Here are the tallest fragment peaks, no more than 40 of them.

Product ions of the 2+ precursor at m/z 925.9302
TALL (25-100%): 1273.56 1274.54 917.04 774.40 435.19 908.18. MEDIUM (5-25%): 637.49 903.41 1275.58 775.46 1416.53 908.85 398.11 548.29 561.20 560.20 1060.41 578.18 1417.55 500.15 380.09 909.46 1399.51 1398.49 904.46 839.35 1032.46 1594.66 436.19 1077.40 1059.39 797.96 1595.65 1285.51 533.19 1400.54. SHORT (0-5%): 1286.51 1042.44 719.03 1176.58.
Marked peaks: 398.11 -> b4-NH3, 435.19 -> y3, 436.19 -> y3 M+1, 548.29 -> y4, 560.20 -> b5-H2O, 561.20 -> b5-NH3, 578.18 -> b5, 637.49 -> y11++, 719.03 -> y12++, 774.40 -> y6, 775.46 -> y6 M+1, 797.96 -> y14++, 903.41 -> y7, 904.46 -> y7 M+1, 917.04 -> p-H2O++, 1032.46 -> y8, 1059.39 -> b10-H2O, 1060.41 -> b10-NH3, 1077.40 -> b10, 1176.58 -> y10, 1273.56 -> y11, 1274.54 -> y11 M+1, 1285.51 -> b12-H2O, 1398.49 -> b13-H2O, 1399.51 -> b13-NH3, 1400.54 -> b13-NH3 M+1, 1416.53 -> b13, 1417.55 -> b13 M+1, 1594.66 -> y14, 1595.65 -> y14 M+1
Assignment: QQTGYPGSEEPEIPYR (0.99)
Modified residues: none | Chemical formula: C81H119N21O29 | Monoisotopic mass: 1849.8483 Da | Precursor mass error: -1.3 ppm | Explained intensity: 84%

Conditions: Protease for the digest: trypsin. Acquired on LTQ Orbitrap Velos with CID. MS2 resolution: low (0.5 m/z tolerance).